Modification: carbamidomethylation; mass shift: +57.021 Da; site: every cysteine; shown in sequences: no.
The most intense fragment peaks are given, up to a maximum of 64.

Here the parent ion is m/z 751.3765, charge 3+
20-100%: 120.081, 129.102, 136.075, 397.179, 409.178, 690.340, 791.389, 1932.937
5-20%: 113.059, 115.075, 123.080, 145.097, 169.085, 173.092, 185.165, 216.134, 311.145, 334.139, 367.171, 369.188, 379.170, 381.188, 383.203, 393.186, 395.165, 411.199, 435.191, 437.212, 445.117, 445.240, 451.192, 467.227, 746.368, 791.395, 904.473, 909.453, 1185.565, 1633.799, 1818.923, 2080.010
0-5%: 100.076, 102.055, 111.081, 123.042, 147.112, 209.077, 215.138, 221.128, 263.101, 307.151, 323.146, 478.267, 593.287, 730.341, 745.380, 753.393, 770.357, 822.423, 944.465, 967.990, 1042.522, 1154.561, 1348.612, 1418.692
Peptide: ATFDAISKTYSYLTPDLW(diox)K
Probability: 90%
Also possible: none
PTMs: dioxidation on W18; Molecular formula: C105H154N22O33; Calculated mass: 2251.1049 Da; Precursor error: +1.2 ppm; Share of listed intensity explained: 52%; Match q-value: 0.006; Neutral mass: 2251.108 Da; Order not shown by the fragments: A1-T2, A5-I6, S7-K8, T9-Y10
Explained peaks:
147.112  y(1)
478.267  y(3)
593.287  y(4)
690.340  y(5)
791.395  y(6)
904.473  y(7)
1154.561  y(9)
1418.692  y(11)
1633.799  y(13)
909.453  y(15)++
1932.937  y(16)
2080.010  y(17)
173.092  b(2)
435.191  b(4)
1185.565  b(11)
1348.612  b(12)
944.465  b(17)++
129.102  y(1)-H2O
145.097  a(2)
745.380  precursor-H2O+++
215.138  int. LT
216.134  int. SK
263.101  int. FD
334.139  int. FDA
120.081  imm F
136.075  imm Y

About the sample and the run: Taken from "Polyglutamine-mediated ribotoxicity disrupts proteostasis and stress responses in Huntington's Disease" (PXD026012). Species in the dataset: Homo sapiens and Mus musculus. Sample conditions: method: HCD, Orbitrap MS/MS peak list (MaxQuant). Proteolytic enzyme: trypsin. Where isotope peaks gave a fragment's charge, it was converted to its singly charged m/z.